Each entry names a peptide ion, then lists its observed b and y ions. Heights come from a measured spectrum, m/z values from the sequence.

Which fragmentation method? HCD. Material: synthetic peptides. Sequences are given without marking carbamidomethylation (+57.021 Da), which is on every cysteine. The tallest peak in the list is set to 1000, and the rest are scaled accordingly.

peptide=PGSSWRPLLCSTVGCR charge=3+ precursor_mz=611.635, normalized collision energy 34
m/z=155.081, I=156, annotation=b_2
m/z=175.119, I=342, annotation=y_1
m/z=242.114, I=39, annotation=b_3
m/z=392.171, I=83, annotation=y_3
m/z=441.235, I=66, annotation=b_8^2
m/z=491.239, I=95, annotation=y_4
m/z=577.792, I=29, annotation=b_10^2
m/z=581.789, I=38, annotation=y_10^2
m/z=592.287, I=62, annotation=y_5
m/z=659.840, I=58, annotation=y_11^2
m/z=679.319, I=88, annotation=y_6
m/z=752.879, I=78, annotation=y_12^2
m/z=796.395, I=151, annotation=y_13^2
m/z=839.350, I=122, annotation=y_7
m/z=839.911, I=302, annotation=y_14^2
m/z=868.422, I=1000, annotation=y_15^2
m/z=881.463, I=66, annotation=b_8
m/z=952.434, I=41, annotation=y_8
m/z=994.547, I=39, annotation=b_9
m/z=1065.518, I=33, annotation=y_9
m/z=1162.571, I=109, annotation=y_10

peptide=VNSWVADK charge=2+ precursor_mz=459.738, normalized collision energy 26
m/z=147.113, I=85, annotation=y_1
m/z=214.119, I=364, annotation=b_2
m/z=262.140, I=128, annotation=y_2
m/z=301.151, I=75, annotation=b_3
m/z=309.666, I=8, annotation=y_5^2
m/z=333.177, I=332, annotation=y_3
m/z=353.182, I=11, annotation=y_6^2
m/z=410.203, I=15, annotation=y_7^2
m/z=432.245, I=412, annotation=y_4
m/z=487.230, I=33, annotation=b_4
m/z=586.298, I=3, annotation=b_5
m/z=618.325, I=222, annotation=y_5
m/z=705.357, I=1000, annotation=y_6
m/z=772.362, I=2, annotation=b_7
m/z=819.400, I=696, annotation=y_7

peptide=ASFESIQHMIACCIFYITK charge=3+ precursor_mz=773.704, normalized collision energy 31
m/z=147.113, I=507, annotation=y_1
m/z=159.076, I=442, annotation=b_2
m/z=248.160, I=599, annotation=y_2
m/z=361.245, I=327, annotation=y_3
m/z=450.714, I=551, annotation=b_8^2
m/z=524.308, I=473, annotation=y_4
m/z=588.283, I=186, annotation=y_9^2
m/z=671.376, I=510, annotation=y_5
m/z=778.875, I=415, annotation=y_12^2
m/z=784.460, I=271, annotation=y_6
m/z=900.421, I=394, annotation=b_8
m/z=942.962, I=1000, annotation=y_15^2
m/z=944.491, I=841, annotation=y_7
m/z=1007.483, I=711, annotation=y_16^2
m/z=1031.462, I=470, annotation=b_9
m/z=1081.018, I=435, annotation=y_17^2
m/z=1104.522, I=624, annotation=y_8
m/z=1144.546, I=290, annotation=b_10
m/z=1175.559, I=900, annotation=y_9
m/z=1288.643, I=263, annotation=y_10

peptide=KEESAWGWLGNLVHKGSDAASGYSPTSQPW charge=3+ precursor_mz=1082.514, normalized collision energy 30
m/z=205.097, I=76, annotation=y_1
m/z=258.145, I=5, annotation=b_2
m/z=302.150, I=1000, annotation=y_2
m/z=387.187, I=7, annotation=b_3
m/z=430.208, I=16, annotation=y_3
m/z=545.257, I=21, annotation=b_5
m/z=629.796, I=5, annotation=b_11^2
m/z=715.341, I=55, annotation=y_6
m/z=731.336, I=31, annotation=b_6
m/z=788.357, I=14, annotation=b_7
m/z=802.373, I=15, annotation=y_7
m/z=868.449, I=13, annotation=b_15^2
m/z=896.960, I=4, annotation=b_16^2
m/z=974.437, I=26, annotation=b_8
m/z=997.990, I=28, annotation=b_18^2
m/z=1033.508, I=15, annotation=b_19^2
m/z=1069.027, I=31, annotation=b_20^2
m/z=1087.521, I=28, annotation=b_9
m/z=1109.490, I=4, annotation=y_10
m/z=1112.543, I=7, annotation=b_21^2
m/z=1141.053, I=14, annotation=b_22^2
m/z=1144.542, I=5, annotation=b_10
m/z=1222.585, I=67, annotation=b_23^2
m/z=1258.104, I=41, annotation=y_24^2
m/z=1258.585, I=24, annotation=b_11
m/z=1266.101, I=141, annotation=b_24^2
m/z=1365.151, I=21, annotation=b_26^2
m/z=1371.669, I=5, annotation=b_12
m/z=1408.667, I=33, annotation=b_27^2
m/z=1470.738, I=25, annotation=b_13
m/z=1472.697, I=216, annotation=b_28^2
m/z=1607.797, I=6, annotation=b_14

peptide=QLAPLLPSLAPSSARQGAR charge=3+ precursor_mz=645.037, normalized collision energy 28
m/z=175.119, I=12, annotation=y_1
m/z=242.150, I=157, annotation=b_2
m/z=313.187, I=165, annotation=b_3
m/z=465.249, I=9, annotation=y_9^2
m/z=500.768, I=12, annotation=y_10^2
m/z=523.324, I=9, annotation=b_5
m/z=557.310, I=5, annotation=y_11^2
m/z=600.826, I=14, annotation=y_12^2
m/z=636.408, I=15, annotation=b_6
m/z=649.352, I=958, annotation=y_13^2
m/z=705.894, I=176, annotation=y_14^2
m/z=762.436, I=58, annotation=y_15^2
m/z=810.963, I=1000, annotation=y_16^2
m/z=846.481, I=434, annotation=y_17^2
m/z=903.023, I=24, annotation=y_18^2
m/z=929.491, I=5, annotation=y_9
m/z=1297.697, I=8, annotation=y_13

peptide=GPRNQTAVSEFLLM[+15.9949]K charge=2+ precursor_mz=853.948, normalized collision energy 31
m/z=147.113, I=755, annotation=y_1
m/z=294.148, I=1000, annotation=y_2
m/z=407.232, I=528, annotation=y_3
m/z=520.316, I=178, annotation=y_4
m/z=520.760, I=349, annotation=b_10^2
m/z=553.284, I=97, annotation=b_5
m/z=594.294, I=423, annotation=b_11^2
m/z=641.839, I=143, annotation=y_11^2
m/z=650.836, I=312, annotation=b_12^2
m/z=654.332, I=81, annotation=b_6
m/z=667.385, I=145, annotation=y_5
m/z=698.861, I=83, annotation=y_12^2
m/z=707.378, I=207, annotation=b_13^2
m/z=725.369, I=214, annotation=b_7
m/z=780.896, I=136, annotation=b_14^2
m/z=796.427, I=153, annotation=y_6
m/z=824.437, I=540, annotation=b_8
m/z=825.438, I=234, annotation=y_14^2
m/z=883.459, I=201, annotation=y_7
m/z=911.469, I=124, annotation=b_9
m/z=1040.512, I=586, annotation=b_10
m/z=1187.580, I=563, annotation=b_11
m/z=1300.664, I=954, annotation=b_12
m/z=1413.749, I=944, annotation=b_13
m/z=1560.784, I=134, annotation=b_14